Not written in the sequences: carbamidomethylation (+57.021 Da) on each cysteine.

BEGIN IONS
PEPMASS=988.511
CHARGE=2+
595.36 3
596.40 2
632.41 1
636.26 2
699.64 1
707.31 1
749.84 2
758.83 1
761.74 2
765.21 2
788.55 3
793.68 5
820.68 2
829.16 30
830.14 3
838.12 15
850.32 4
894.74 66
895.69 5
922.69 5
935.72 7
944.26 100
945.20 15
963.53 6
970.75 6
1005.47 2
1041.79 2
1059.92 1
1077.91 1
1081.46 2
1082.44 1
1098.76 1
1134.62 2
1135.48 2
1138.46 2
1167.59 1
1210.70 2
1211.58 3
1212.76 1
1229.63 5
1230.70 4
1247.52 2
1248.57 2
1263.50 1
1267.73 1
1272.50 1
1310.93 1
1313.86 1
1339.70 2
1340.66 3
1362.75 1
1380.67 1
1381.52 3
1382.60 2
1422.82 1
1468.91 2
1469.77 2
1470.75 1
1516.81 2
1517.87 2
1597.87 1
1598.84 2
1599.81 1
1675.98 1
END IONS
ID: [Carbamyl]-VLPPNWKYESSTASALVA
Confidence: doubtful
Other contenders: VLPPNWK[Carbamyl]YESSTASALVA (doubtful)
Observed mass: 1975.007 Da
Labelled peaks under the best match: y(9)-18 (788.55), b(15)-18^2 (829.16), b(15)^2 (838.12), a(7) (850.32), b(16)^2 (894.74), b(17)^2 (944.26), a(10) (1229.63), b(13) (1516.81), b(13) iso1 (1517.87)

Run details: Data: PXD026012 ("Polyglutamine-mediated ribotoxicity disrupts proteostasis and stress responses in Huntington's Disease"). The study covers Homo sapiens and Mus musculus. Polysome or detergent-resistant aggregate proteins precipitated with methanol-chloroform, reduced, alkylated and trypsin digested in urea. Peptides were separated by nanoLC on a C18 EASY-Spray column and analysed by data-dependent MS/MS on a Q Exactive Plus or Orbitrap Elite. Experimental condition: method: CID, ion trap MS/MS peak list (MaxQuant). Enzyme used for proteolysis: trypsin. Expect fragment mass errors of up to 0.5 m/z.